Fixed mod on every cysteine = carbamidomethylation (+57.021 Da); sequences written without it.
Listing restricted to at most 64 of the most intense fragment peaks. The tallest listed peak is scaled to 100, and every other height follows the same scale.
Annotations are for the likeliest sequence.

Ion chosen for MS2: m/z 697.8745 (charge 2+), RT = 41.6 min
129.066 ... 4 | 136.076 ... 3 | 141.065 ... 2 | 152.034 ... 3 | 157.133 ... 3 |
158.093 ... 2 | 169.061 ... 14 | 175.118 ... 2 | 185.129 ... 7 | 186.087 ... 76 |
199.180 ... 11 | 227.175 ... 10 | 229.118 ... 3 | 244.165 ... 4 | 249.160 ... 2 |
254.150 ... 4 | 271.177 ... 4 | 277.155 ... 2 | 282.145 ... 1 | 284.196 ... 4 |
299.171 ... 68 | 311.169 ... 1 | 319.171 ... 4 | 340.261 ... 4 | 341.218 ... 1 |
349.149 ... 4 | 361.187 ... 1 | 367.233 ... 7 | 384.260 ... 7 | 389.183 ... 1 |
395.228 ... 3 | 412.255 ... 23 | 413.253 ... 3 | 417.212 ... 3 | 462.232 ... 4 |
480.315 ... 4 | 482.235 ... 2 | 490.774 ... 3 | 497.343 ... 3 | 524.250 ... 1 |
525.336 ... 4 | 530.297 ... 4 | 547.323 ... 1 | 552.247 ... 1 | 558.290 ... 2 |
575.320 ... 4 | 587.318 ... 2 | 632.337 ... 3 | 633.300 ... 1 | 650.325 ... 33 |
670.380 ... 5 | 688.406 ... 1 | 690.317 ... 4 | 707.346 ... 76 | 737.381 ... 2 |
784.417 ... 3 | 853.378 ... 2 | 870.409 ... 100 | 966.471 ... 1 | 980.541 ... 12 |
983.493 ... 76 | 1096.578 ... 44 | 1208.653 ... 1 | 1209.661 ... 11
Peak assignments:
ion	m/z
y1 +R	175.118
y3 +SG	319.171
y4 +Y	482.235
y6 +PA	650.325
y7 +G	707.346
y8 +Y	870.409
y9 +I	983.493
y10 +I	1096.578
y11 +I	1209.661
b2 +GQ	186.087
b3 +I	299.171
b4 +I	412.255
b5 +I	525.336
b6 +Y	688.406
y6-NH3	633.300
y7-NH3	690.317
y8-NH3	853.378
y9-NH3	966.471
b2-NH3	169.061
b3-NH3	282.145
b4-NH3	395.228
a2	158.093
a3	271.177
a4	384.260
a5	497.343
internal II-CO	199.180
internal II	227.175
internal IY-CO	249.160
internal IY	277.155
internal III	340.261
internal YGPA	389.183
immonium Y	136.076
Peptide candidates:
* GQIIIYGPAYSGR - firm, 99%
Formula: C64H99N17O18
Precursor error: -0.7 ppm
Bond coverage: 9 of 12
Precursor neutral mass: 1393.734 Da
Order not fixed by the main ion series: G1-Q2, P8-A9, S11-G12

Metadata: Organism of origin: Homo sapiens. Tandem mass spectra were obtained by HCD.